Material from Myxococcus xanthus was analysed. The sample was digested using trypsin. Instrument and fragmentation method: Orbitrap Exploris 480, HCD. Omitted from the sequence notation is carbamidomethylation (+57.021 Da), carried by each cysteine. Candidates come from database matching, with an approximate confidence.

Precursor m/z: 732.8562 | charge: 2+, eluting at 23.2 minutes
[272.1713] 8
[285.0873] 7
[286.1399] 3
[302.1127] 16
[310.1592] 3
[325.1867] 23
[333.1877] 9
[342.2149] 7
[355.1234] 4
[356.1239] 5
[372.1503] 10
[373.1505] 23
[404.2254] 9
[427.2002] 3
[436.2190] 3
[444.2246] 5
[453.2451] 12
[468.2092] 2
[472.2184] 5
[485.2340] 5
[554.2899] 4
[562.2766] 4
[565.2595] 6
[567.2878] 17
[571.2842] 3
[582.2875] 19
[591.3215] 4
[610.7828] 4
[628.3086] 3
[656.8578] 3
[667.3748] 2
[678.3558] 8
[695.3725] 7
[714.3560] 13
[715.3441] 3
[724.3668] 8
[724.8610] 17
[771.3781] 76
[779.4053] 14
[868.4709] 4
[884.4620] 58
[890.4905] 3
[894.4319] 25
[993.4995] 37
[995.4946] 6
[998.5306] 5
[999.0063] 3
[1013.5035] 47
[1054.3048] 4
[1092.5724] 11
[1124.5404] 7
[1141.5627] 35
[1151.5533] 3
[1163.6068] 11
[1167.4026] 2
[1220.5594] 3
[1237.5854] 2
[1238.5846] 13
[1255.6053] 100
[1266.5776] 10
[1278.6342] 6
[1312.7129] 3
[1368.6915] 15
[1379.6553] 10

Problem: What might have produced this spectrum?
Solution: WDAVVDTSGYVPR
Assignment confidence: secure, 99%
Lower-ranked matches: none close

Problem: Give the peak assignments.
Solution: 272.1713 [y2], 591.3215 [y5], 678.3558 [y6], 779.4053 [y7], 894.4319 [y8], 993.4995 [y9], 1092.5724 [y10], 1163.6068 [y11], 1278.6342 [y12], 302.1127 [b2], 373.1505 [b3], 472.2184 [b4], 571.2842 [b5], 444.2246 [a4], 286.1399 [DAV internal]
Probably co-isolated: PINQELGFYATGR (2+), giving 325.1867 [b3], 333.1877 [y3], 404.2254 [y4], 453.2451 [b4], 567.2878 [y5], 582.2875 [b5], 695.3725 [b6], 714.3560 [y6], 771.3781 [y7], 884.4620 [y8], 1013.5035 [y9], 1141.5627 [y10], 1255.6053 [y11], 1368.6915 [y12]